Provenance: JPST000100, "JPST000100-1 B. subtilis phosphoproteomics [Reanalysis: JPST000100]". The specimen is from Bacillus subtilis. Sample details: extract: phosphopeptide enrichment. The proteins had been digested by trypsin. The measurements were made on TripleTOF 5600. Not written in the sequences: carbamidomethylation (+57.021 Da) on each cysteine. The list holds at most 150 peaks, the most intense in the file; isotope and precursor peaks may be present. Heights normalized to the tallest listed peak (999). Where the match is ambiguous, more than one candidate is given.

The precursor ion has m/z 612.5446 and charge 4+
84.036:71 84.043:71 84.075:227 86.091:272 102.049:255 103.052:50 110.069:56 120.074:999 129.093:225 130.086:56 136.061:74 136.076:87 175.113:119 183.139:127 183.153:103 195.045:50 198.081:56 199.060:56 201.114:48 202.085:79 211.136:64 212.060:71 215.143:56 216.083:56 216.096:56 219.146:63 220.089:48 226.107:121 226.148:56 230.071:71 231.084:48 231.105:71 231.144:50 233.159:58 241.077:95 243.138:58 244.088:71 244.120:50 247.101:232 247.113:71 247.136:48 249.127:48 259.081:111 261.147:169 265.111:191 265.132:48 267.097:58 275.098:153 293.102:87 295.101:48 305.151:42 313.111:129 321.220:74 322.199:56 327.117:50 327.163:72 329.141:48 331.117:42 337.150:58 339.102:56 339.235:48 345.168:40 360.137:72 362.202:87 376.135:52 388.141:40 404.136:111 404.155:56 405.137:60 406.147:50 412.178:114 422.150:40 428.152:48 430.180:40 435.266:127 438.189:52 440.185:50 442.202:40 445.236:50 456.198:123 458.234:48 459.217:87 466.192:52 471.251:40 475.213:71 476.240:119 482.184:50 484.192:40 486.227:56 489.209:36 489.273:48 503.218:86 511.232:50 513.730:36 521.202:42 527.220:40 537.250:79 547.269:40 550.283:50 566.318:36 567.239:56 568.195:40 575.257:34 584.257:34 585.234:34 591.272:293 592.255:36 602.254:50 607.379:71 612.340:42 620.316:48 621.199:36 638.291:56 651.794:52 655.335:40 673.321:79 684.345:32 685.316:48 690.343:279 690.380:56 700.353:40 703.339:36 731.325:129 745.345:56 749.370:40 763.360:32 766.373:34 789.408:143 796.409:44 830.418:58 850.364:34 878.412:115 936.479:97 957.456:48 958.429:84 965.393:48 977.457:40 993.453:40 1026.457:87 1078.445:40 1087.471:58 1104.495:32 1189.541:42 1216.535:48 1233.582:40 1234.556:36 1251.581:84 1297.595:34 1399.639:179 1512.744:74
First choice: EYEVKNETEEFLFVVDNTNK
Certainty: good
Theoretical neutral mass: 2446.1540 Da | Precursor mass error: -1.9 ppm | Share of listed intensity explained: 15% | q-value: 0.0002 | Precursor neutral mass: 2446.149 Da | Residues whose order the peaks leave open: E1-E3, V4-N6, E7-T8, E9-L12, T18-K20
Annotation:
  84.043 imm E-H2O
  130.086 y1-NH3
  136.076 imm Y
  362.202 y3
  422.150 b3
  438.189 b7-NH3++
  458.234 y4-H2O
  459.217 y4-NH3
  476.240 y4
  503.218 b4-H2O
  591.272 y5
  673.321 y6-NH3
  690.343 y6
  745.345 b6-H2O
  763.360 b6
  789.408 y7
  936.479 y8
  977.457 b16-H2O++
  993.453 b8